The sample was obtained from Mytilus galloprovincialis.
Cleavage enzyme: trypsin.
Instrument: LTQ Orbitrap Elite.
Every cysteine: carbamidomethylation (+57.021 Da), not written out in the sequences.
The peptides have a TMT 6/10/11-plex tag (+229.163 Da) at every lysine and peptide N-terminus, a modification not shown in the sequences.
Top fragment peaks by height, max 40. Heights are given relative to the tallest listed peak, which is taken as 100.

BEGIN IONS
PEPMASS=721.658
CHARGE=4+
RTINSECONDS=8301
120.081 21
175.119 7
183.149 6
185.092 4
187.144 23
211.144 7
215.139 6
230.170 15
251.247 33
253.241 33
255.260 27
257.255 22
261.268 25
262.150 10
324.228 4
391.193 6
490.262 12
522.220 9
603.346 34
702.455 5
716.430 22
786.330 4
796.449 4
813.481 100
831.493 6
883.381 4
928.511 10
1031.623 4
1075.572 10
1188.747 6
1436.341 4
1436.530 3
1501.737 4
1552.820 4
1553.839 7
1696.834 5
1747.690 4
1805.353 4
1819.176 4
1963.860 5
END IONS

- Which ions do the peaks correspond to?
  y1 = 175.119; y2 = 262.150; y3 = 391.193; y4 = 490.262; y5 = 603.346; y6 = 716.430; y7 = 813.481; y8 = 928.511; y9 = 1075.572; y13 = 1501.737; b2 = 702.455; b3 = 831.493; b4 = 1188.747; y7-17 = 796.449; PL-28 internal = 183.149; PL internal = 211.144; PLL internal = 324.228; PPPDD internal = 522.220; imm. F = 120.081; whole tag = 230.170

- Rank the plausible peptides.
  KDEKPPPDDVFDPLLVESR - 0.99

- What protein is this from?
  Uncharacterized protein (MGAL_10B077751, A0A8B6DVR6), residues 46 to 64.

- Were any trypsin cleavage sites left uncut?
  After K1; 1 in total.

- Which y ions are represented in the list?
  y1, y2, y3, y4, y5, y6, y7, y8, y9 and y13.

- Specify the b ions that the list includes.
  b2, b3 and b4.